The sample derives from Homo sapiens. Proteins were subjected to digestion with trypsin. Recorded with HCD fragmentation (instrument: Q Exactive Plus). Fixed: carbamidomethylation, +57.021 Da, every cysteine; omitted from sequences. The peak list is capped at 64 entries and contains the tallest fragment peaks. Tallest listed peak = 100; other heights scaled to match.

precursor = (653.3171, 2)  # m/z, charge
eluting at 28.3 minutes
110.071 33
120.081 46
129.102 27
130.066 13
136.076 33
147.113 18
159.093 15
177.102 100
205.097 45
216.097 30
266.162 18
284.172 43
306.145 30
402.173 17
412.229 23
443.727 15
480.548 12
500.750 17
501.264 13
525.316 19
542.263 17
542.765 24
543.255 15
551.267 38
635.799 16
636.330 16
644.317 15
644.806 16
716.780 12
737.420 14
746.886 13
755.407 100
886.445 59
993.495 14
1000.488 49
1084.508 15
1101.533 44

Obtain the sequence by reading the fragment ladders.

The neutral mass is 1304.620 Da for the 2+ precursor at m/z 653.3171.

From a start of water plus a proton (19.018), the y ions read from the C-terminal end:
y1 147.113: +128.095 = K
y2 284.172: +137.059 = H
y3 412.229: +128.057 = Q
y4 525.316: +113.087 = L/I
y6 755.407: +230.091 = a gap, perhaps E + T, or M + V
y7 886.445: +131.038 = M
y8 1000.488: +114.043 = N
y9 1101.533: +101.045 = T
From the last y ion up to MH+: 204.09 = a gap, perhaps F + G

b series, read from the N-terminus, starting from a proton (1.007):
b2 205.097: +204.090 = a gap, perhaps F + G
b3 306.145: +101.048 = T

Result: <gap 204.090>TNM<gap 230.091>LQHK, incomplete where a mass is shown. L stands for leucine or isoleucine, which have the same mass.

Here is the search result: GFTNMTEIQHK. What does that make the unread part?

204.090: GF, 204.090 by calculation
230.091: TE, 230.090 by calculation
The whole peptide comes to 1304.618 Da, against 1304.620 measured.

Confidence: confident, 99%
Ions assigned:
| m/z | ion |
|---|---|
| 755.407 | y6 |
| 177.102 | a2 |
| 886.445 | y7 |
| 1000.488 | y8 |
| 120.081 | Imm-F |
| 205.097 | b2 |
| 1101.533 | y9 |
| 284.172 | y2 |
| 551.267 | y9++ |
| 110.071 | Imm-H |
| 306.145 | b3 |
| 216.097 | TN internal |
| 129.102 | y1-H2O |
| 542.765 | y9-NH3++ |
| 412.229 | y3 |
| 525.316 | y4 |
| 266.162 | y2-H2O |
| 147.113 | y1 |
| 500.750 | y8++ |
| 402.173 | b4-H2O |
| 542.263 | y9-H2O++ |
| 644.806 | p-NH3++ |
| 644.317 | p-H2O++ |
| 443.727 | y7++ |
| 1084.508 | y9-NH3 |